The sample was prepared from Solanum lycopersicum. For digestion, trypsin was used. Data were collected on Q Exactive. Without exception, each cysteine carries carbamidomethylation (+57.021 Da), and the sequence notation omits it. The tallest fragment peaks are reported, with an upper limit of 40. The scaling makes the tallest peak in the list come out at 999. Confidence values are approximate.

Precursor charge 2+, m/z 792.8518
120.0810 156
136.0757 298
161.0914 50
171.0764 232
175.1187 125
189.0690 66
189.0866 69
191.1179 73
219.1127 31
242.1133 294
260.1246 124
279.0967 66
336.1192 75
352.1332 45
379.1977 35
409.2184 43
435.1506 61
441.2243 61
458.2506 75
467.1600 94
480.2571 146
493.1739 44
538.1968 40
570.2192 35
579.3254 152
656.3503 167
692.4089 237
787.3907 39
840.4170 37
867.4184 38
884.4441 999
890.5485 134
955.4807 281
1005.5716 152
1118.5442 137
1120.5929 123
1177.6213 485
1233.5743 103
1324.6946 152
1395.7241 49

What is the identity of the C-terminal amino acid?
Arginine, symbol R.

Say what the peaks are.
imm Y = 136.08, y1+ = 175.12, b2+ = 189.07, int YD = 279.10, int GYD = 336.12, b3+ = 352.13, y3-NH3+ = 441.22, y3+ = 458.25, b4+ = 467.16, y5+ = 656.35, y6+ = 787.39, y7-NH3+ = 867.42, y7+ = 884.44, y8+ = 955.48, y9+ = 1118.54, y10+ = 1233.57

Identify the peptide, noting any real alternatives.
MGYDYAPMPTPWR
ID confidence: 98%
Likely also present: TSAFGDDVVIVAAYR, charge 2, m/z 792.41; its peaks: b2+ = 189.09, b3+ = 260.12, y3+ = 409.22, y4+ = 480.26, y5+ = 579.33, y6+ = 692.41, y8+ = 890.55, y9+ = 1005.57, y10+ = 1120.59, y11+ = 1177.62, y12+ = 1324.69, y13+ = 1395.72